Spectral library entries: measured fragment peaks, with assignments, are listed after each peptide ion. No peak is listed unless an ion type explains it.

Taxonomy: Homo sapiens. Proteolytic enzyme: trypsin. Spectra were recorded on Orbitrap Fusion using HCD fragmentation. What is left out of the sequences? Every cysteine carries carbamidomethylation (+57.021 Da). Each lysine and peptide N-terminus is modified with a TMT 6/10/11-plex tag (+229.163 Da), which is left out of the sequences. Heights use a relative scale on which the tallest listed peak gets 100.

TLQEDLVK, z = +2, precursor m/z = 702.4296
[230.170,100] (cleaved tag)
[303.223,7] (a1)
[331.217,20] (b1)
[376.275,41] (y1)
[444.302,10] (b2)
[475.343,9] (y2)
[572.359,9] (b3)
[588.430,15] (y3)
[693.428,4] (p-H2O 2+)
[693.918,5] (p-NH3 2+)
[816.428,23] (b5)
[832.495,6] (y5)
[929.514,12] (b6)
[960.549,6] (y6)
[1028.581,8] (b7)
Estimated confidence: firm, 99%

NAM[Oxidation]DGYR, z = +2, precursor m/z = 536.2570
[136.075,23] (imm(Y))
[158.092,15] (y1-NH3)
[175.118,45] (y1)
[230.170,42] (cleaved tag)
[316.218,17] (a1)
[321.154,4] (y2-NH3)
[344.210,12] (b1)
[378.173,3] (y3-NH3)
[387.253,5] (a2)
[395.203,55] (y3)
[415.249,9] (b2)
[498.287,4] (b3-CH4SO)
[504.257,100] (p-CH4SO 2+)
[510.225,3] (y4)
[613.311,30] (b4-CH4SO)
[670.335,16] (b5-CH4SO)
Estimated confidence: firm, 98%

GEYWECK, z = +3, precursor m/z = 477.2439
[133.042,11] (imm(C(cam)))
[136.075,25] (imm(Y))
[159.091,100] (imm(W))
[230.170,53] (cleaved tag)
[260.144,3] (y2-NH3 2+)
[268.656,4] (y2 2+)
[287.191,11] (b1)
[376.275,52] (y1)
[388.238,18] (a2)
[416.233,62] (b2)
[519.280,3] (y2-NH3)
[536.305,50] (y2)
[551.301,30] (a3)
[579.296,54] (b3)
[647.340,12] (y3-H2O)
[648.319,6] (y3-NH3)
[665.346,19] (y3)
[765.370,13] (b4)
[894.416,3] (b5)
Estimated confidence: firm, 99%